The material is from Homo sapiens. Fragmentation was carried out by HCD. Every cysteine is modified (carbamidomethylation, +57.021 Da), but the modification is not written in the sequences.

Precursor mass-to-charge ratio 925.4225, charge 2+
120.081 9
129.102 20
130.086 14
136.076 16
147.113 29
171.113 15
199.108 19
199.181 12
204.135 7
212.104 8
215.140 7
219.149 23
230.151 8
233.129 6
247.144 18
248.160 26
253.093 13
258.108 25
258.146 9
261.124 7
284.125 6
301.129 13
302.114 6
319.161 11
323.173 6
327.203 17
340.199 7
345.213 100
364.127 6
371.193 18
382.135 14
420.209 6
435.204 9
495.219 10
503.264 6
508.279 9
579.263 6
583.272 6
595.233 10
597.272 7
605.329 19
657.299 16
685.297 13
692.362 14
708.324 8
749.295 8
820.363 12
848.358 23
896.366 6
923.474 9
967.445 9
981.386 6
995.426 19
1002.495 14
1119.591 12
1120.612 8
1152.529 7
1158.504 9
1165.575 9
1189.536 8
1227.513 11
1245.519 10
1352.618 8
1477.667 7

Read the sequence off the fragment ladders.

The precursor sits at m/z 925.4225 with charge 2+, so the neutral mass is 1848.830 Da.

y series read C-terminus first; origin at water plus a proton (19.018):
y1 147.113: +128.095 = K
y2 248.160: +101.047 = T
y3 345.213: +97.053 = P
y4 508.279: +163.066 = Y
y5 605.329: +97.050 = P
y6 692.362: +87.033 = S
y8 1002.495: +310.133 = a gap (could be F + Y, in either order)
From the final y ion to the full peptide (MH+): 847.34 = a gap of unknown composition

b series, N-terminal end first, starting from the mass of a proton (1.007):
b2 247.144: +246.137 = a gap (could be F + V, in either order)
b ion 685.297: +438.153 = a gap of unknown composition
b ion 848.358: +163.061 = Y
b ion 995.426: +147.068 = F
b ion 1245.519: +250.093 = a gap (could be S + Y, in either order)

From b 995.426, y 692.362 and the neutral mass: 163.06 = Y

Together the steps give (246.137 Da)(438.153 Da)YFYSPYPTK, with each open stretch written as its mass.

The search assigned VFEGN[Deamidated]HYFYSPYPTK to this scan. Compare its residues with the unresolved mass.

246.137: VF, 246.137 by calculation
438.153: EGN[Deamidated]H, 438.150 by calculation
Peptide mass: 1848.836 Da (calculated).

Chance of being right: 0.99
Annotation:
immonium F	120.081
y1-H2O+	129.102
y1-NH3+	130.086
immonium Y	136.076
y1+	147.113
internal-PT-CO	171.113
internal-PT	199.108
a2+	219.149
y2-H2O+	230.151
internal-PY-CO	233.129
b2+	247.144
y2+	248.160
internal-N[Deamidated]H	253.093
internal-PY	261.124
internal-HY	301.129
y3-H2O+	327.203
y3+	345.213
y4+	508.279
y5+	605.329
a6+	657.299
b6+	685.297
y6+	692.362
a7+	820.363
b7+	848.358
b8+	995.426
y8+	1002.495
b10-H2O+	1227.513
b10+	1245.519